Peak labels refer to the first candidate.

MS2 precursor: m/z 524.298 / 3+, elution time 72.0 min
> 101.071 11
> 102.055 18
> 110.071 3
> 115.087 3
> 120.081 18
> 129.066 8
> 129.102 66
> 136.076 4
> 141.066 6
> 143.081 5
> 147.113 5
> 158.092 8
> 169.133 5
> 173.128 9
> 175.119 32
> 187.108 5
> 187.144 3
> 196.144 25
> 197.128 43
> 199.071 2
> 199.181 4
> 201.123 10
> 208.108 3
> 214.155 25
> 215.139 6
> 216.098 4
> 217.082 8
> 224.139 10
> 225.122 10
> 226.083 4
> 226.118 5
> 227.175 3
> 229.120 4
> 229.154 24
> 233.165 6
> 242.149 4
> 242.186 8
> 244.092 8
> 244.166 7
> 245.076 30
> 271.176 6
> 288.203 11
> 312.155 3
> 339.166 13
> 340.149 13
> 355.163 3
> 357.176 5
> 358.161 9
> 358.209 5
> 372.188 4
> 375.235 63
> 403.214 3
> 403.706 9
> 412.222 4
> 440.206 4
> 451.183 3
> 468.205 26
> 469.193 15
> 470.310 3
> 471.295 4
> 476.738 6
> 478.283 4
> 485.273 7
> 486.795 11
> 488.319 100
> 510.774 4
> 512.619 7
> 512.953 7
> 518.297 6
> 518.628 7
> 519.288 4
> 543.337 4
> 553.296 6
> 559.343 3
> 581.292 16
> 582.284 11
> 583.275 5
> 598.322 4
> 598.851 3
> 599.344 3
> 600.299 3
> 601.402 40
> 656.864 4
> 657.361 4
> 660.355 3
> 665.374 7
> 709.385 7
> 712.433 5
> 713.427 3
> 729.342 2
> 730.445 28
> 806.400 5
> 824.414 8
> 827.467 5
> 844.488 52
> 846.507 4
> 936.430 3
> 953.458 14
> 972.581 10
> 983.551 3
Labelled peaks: 175.12 -> y1+ | 288.20 -> y2+ | 375.24 -> y3+ | 488.32 -> y4+ | 601.40 -> y5+ | 730.45 -> y6+ | 844.49 -> y7+ | 972.58 -> y8+ | 486.80 -> y8++ | 543.34 -> y9++ | 665.37 -> y11++ | 242.15 -> b2+ | 357.18 -> b3+ | 158.09 -> y1-NH3+ | 271.18 -> y2-NH3+ | 358.21 -> y3-NH3+ | 470.31 -> y4-H2O+ | 471.30 -> y4-NH3+ | 712.43 -> y6-H2O+ | 827.47 -> y7-NH3+ | 478.28 -> y8-NH3++ | 598.85 -> y10-H2O++ | 599.34 -> y10-NH3++ | 656.86 -> y11-NH3++ | 224.14 -> b2-H2O+ | 225.12 -> b2-NH3+ | 339.17 -> b3-H2O+ | 340.15 -> b3-NH3+ | 468.21 -> b4-H2O+ | 469.19 -> b4-NH3+ | 581.29 -> b5-H2O+ | 709.39 -> b6-H2O+ | 824.41 -> b7-NH3+ | 412.22 -> b7-H2O++ | 953.46 -> b8-NH3+ | 476.74 -> b8-H2O++ | 101.07 -> a1+ | 214.16 -> a2+ | 518.30 -> parent-H2O+++ | 173.13 -> internal LS-CO | 199.18 -> internal LL-CO | 201.12 -> internal LS | 216.10 -> internal NE-CO | 217.08 -> internal DE-CO | 226.08 -> internal NE-H2O | 227.18 -> internal LL | 229.12 -> internal LD | 242.19 -> internal LK | 244.09 -> internal NE | 245.08 -> internal DE | 358.16 -> internal LDE | 372.19 -> internal KNE | 485.27 -> internal ELKN | 102.06 -> imm E | 518.63 -> parent-H2O+++ M+1 | 657.36 -> y11-NH3++ M+1
Top candidate: QLDELKNELLSLR, very strong, 99%
Mods: none | Calculated monoisotopic mass: 1569.8726 Da | Intensity explained: 68% | Bonds covered: 11 of 12 | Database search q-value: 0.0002 | Order taken from the database: Q1-L2

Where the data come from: The material is from Drosophila melanogaster. Protease: trypsin. Instrument: Q Exactive (fragmentation by HCD).